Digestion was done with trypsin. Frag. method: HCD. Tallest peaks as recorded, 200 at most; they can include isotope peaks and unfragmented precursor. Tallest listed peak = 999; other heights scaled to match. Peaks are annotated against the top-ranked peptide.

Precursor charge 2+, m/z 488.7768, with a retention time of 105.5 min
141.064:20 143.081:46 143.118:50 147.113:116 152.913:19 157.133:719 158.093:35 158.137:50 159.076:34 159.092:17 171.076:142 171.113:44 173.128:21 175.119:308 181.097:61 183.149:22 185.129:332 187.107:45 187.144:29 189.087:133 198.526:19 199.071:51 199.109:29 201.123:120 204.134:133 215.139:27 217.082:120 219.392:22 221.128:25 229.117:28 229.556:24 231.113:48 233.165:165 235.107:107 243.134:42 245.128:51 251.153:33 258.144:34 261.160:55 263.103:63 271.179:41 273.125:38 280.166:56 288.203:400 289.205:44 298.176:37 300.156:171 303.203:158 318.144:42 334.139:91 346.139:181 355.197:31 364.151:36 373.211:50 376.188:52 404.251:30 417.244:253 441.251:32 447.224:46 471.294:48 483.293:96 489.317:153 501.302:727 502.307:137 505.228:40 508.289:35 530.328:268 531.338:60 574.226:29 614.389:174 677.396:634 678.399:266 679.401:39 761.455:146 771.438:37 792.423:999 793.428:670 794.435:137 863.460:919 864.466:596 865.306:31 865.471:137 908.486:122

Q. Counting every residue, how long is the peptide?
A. Length: 8 residues.

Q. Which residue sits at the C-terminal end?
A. Arginine, i.e. R.

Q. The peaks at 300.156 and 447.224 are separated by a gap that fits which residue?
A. Peak-to-peak difference 147.068; matches phenylalanine (F), residue mass 147.068.

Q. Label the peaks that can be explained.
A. 157.133 [a2], 158.093 [y1-NH3], 158.137 [a2 isotope], 175.119 [y1], 185.129 [b2], 215.139 [IE-CO internal], 233.165 [FI-CO internal], 235.107 [DF-CO internal], 243.134 [IE internal], 261.160 [FI internal], 263.103 [DF internal], 271.179 [y2-NH3], 288.203 [y2], 289.205 [y2 isotope], 300.156 [b3], 334.139 [ADF internal], 376.188 [DFI internal], 417.244 [y3], 447.224 [b4], 505.228 [DFIE internal], 530.328 [y4], 677.396 [y5], 678.399 [y5 isotope], 679.401 [y5 2nd isotope], 792.423 [y6], 793.428 [y6 isotope], 794.435 [y6 2nd isotope], 863.460 [y7], 864.466 [y7 isotope], 865.471 [y7 2nd isotope]

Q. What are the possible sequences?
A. IADFIEIR, probability 0.99